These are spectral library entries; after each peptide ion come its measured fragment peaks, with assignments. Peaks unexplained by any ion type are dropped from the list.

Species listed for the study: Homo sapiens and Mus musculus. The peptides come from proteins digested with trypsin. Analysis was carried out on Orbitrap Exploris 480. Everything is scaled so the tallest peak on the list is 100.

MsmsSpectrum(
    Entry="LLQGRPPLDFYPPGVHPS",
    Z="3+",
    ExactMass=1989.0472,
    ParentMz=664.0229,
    mass_to_charge=np.array([120.080,136.075,199.180,203.102,227.175,235.119,252.134,294.155,297.154,322.150,340.161,342.187,345.682,351.202,391.208,423.223,488.261,568.357,593.303,690.356,781.397,818.414,853.418,873.932,882.445,882.945,990.571,1137.639,1272.711,1300.702]),
    rel=np.array([64,97,90,55,23,12,10,6,6,22,28,7,31,17,22,5,47,9,42,100,5,8,6,7,11,14,65,27,15,12]),
    annotation=["imm. F","imm. Y","a2","y2","b2","HP internal","PPG internal","GVH internal","y6²⁺","y3-H2O","y3","QGR internal","y7²⁺","PPGV internal","PGVH internal","PPLD internal","PPGVH internal","b5","y6","y7","y14-NH3²⁺","y15²⁺","y8","y16-NH3²⁺","y16²⁺","y16²⁺ iso1","b9","b10","a11","b11"]
)
Confidence: 0.99